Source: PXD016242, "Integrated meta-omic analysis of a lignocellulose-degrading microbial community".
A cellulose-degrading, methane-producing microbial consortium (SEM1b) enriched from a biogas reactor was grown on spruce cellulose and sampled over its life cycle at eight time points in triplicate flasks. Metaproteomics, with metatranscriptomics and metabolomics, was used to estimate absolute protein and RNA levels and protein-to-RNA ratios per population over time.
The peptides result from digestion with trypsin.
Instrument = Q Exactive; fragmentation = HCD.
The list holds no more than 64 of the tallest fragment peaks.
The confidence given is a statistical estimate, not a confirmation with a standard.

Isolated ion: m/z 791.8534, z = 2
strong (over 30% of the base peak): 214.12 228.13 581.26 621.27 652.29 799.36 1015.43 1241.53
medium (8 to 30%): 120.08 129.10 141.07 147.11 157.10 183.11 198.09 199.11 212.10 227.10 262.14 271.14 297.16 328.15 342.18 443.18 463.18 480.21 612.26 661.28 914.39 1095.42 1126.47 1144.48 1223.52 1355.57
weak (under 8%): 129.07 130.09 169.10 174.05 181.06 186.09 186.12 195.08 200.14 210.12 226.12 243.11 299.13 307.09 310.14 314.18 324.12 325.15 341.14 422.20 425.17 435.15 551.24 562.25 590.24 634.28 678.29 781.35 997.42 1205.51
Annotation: 147.11 (y1 +K) | 262.14 (y2 +D) | 480.21 (y3 +W[Dioxidation]) | 581.26 (y4 +T) | 652.29 (y5 +A) | 799.36 (y6 +F) | 914.39 (y7 +D) | 1015.43 (y8 +T) | 1144.48 (y9 +E) | 1241.53 (y10 +P) | 621.27 (y10^2) | 1355.57 (y11 +N) | 678.29 (y11^2) | 129.07 (b2 +AG) | 228.13 (b3 +V) | 342.18 (b4 +N) | 129.10 (y1-H2O) | 130.09 (y1-NH3) | 463.18 (y3-NH3) | 634.28 (y5-H2O) | 781.35 (y6-H2O) | 997.42 (y8-H2O) | 1126.47 (y9-H2O) | 1223.52 (y10-H2O) | 612.26 (y10-H2O^2) | 210.12 (b3-H2O) | 325.15 (b4-NH3) | 422.20 (b5-NH3) | 551.24 (b6-NH3) | 200.14 (a3) | 314.18 (a4) | 157.10 (int GV) | 186.12 (int VN-CO) | 199.11 (int PE-CO) | 212.10 (int NP) | 214.12 (int VN) | 227.10 (int PE) | 271.14 (int GVN) | 310.14 (int PET-H2O) | 328.15 (int PET) | 341.14 (int NPE) | 435.15 (int TW[Dioxidation]D) | 443.18 (int PETD) | 590.24 (int PETDF) | 661.28 (int PETDFA) | 120.08 (Imm-F)
Best candidate: AGVNPETDFATW[Dioxidation]DK
Match probability: 90%
Modified residues: dioxidation on W12
Chemical formula: C69H99N17O26
Precursor mass error: -1.6 ppm
Matched intensity: 85%
Protein's organism: Acetivibrio thermocellus